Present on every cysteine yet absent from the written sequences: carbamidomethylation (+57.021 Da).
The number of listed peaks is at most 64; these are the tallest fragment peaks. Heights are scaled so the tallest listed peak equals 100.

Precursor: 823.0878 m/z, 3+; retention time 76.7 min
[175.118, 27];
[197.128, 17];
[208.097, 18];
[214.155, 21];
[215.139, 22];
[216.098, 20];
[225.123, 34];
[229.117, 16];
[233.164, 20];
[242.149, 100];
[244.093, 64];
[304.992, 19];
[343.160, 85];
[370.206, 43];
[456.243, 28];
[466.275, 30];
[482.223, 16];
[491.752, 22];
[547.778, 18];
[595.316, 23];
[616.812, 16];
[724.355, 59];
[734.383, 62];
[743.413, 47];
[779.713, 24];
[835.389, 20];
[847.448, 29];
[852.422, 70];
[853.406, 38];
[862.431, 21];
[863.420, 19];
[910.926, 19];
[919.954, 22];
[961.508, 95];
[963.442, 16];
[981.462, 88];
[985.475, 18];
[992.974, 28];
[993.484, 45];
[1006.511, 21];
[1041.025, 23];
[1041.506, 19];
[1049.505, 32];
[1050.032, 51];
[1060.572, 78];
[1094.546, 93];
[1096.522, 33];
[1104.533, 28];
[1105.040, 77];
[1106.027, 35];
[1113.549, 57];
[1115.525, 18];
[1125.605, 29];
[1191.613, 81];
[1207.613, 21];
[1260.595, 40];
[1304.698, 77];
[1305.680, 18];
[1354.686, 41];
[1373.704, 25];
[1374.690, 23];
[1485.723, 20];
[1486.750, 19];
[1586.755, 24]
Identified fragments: no ion series assigned
Interpretation: no reliable match

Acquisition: The protease used was trypsin. Recorded with HCD fragmentation (instrument: Q Exactive HF-X).